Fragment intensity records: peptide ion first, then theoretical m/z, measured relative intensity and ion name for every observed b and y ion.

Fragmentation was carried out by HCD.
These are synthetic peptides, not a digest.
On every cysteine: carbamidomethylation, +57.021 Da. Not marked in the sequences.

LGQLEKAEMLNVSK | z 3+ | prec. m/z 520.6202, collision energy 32
1261.6820: 400 "y(11)"
1148.5980: 1000 "y(10)"
1113.5973: 200 "b(10)"
1019.5554: 1801 "y(9)"
1000.5132: 700 "b(9)"
891.4604: 3799 "y(8)"
869.4727: 700 "b(8)"
820.4233: 2000 "y(7)"
740.4301: 300 "b(7)"
723.8847: 10000 "y(13)^2"
707.3740: 300 "b(13)^2"
695.3740: 1000 "y(12)^2"
691.3807: 2300 "y(6)"
631.3447: 3501 "y(11)^2"
574.8026: 1100 "y(10)^2"
560.3402: 2400 "y(5)"
557.3022: 300 "b(10)^2"
541.2980: 300 "b(5)"
510.2813: 2200 "y(9)^2"
500.7602: 200 "b(9)^2"
447.2562: 2200 "y(4)"
333.2133: 1400 "y(3)"
299.1714: 2600 "b(3)"
234.1448: 4099 "y(2)"
171.1128: 2400 "b(2)"
147.1128: 1700 "y(1)"

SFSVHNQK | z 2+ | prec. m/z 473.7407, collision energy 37
712.3737: 10000 "y(6)"
625.3416: 2000 "y(5)"
526.2732: 9800 "y(4)"
430.2247: 800 "y(7)^2"
389.2143: 7998 "y(3)"
322.1397: 1700 "b(3)"
275.1714: 1600 "y(2)"
263.6403: 2300 "y(4)^2"
235.1077: 8301 "b(2)"
147.1128: 4900 "y(1)"

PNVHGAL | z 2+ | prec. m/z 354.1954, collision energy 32
610.3307: 1000 "y(6)"
576.2889: 900 "b(6)"
505.2518: 1400 "b(5)"
496.2878: 400 "y(5)"
448.2303: 300 "b(4)"
397.2194: 3101 "y(4)"
311.1714: 1300 "b(3)"
288.6481: 400 "b(6)^2"
260.1605: 200 "y(3)"
253.1295: 6499 "b(5)^2"
224.6188: 10000 "b(4)^2"
212.1030: 2600 "b(2)"
203.1390: 700 "y(2)"
132.1019: 2900 "y(1)"

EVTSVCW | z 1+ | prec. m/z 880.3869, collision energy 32
516.2664: 600 "b(5)"
417.1980: 1500 "b(4)"
365.1278: 10000 "y(2)"
330.1660: 1600 "b(3)"
229.1183: 4099 "b(2)"
205.0972: 600 "y(1)"

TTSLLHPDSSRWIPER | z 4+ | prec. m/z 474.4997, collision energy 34
803.4285: 300 "y(13)^2"
747.8886: 400 "b(13)^2"
746.8864: 1801 "y(12)^2"
700.3777: 300 "y(5)"
691.3466: 700 "b(12)^2"
690.3444: 3000 "y(11)^2"
621.8149: 10000 "y(10)^2"
598.6479: 300 "y(15)^3"
574.2933: 200 "b(15)^3"
573.2885: 1200 "y(9)^2"
564.9654: 800 "y(14)^3"
535.9547: 300 "y(13)^3"
515.7751: 2300 "y(8)^2"
514.2984: 100 "y(4)"
498.2600: 300 "y(12)^3"
461.2335: 200 "b(12)^3"
460.5653: 1200 "y(11)^3"
414.8790: 800 "y(10)^3"
401.2143: 600 "y(3)"
203.1026: 600 "b(2)"
175.1190: 900 "y(1)"